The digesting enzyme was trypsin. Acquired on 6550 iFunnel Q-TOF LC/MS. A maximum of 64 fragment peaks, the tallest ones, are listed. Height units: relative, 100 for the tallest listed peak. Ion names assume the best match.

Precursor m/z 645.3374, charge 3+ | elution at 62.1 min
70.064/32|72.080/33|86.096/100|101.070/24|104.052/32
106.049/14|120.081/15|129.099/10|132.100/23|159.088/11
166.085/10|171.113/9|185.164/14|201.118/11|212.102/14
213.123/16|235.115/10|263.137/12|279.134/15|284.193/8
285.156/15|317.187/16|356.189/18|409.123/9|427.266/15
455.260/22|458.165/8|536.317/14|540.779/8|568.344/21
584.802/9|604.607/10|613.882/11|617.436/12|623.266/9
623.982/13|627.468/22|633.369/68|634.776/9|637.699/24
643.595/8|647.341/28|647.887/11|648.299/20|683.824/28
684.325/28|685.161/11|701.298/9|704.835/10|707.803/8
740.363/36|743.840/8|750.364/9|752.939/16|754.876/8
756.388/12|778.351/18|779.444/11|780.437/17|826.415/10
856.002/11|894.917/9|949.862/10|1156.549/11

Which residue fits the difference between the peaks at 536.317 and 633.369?
They sit 97.052 apart, and that matches proline (P) (residue mass 97.053).

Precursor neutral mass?
The m/z less the proton mass (1.00728), all multiplied by 3, is 1932.990 Da.

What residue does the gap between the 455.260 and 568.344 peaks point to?
Peak-to-peak difference 113.084; matches leucine or isoleucine (L/I), residue mass 113.084.

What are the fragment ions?
  70.064 imm. P
  72.080 imm. V
  86.096 imm. L/I
  101.070 imm. Q
  104.052 imm. M
  120.081 imm. F
  171.113 int AV
  212.102 int PN
  263.137 int YV
  285.156 b3
  317.187 y5²⁺
  356.189 b4
  427.266 a5
  455.260 b5
  536.317 y4
  568.344 b6
  633.369 y5
  683.824 y11²⁺
  684.325 y11²⁺+i
  740.363 y12²⁺
  779.444 b8
  780.437 y6

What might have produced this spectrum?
{"GVQAVLPNMDEFPYVVR": 0.90}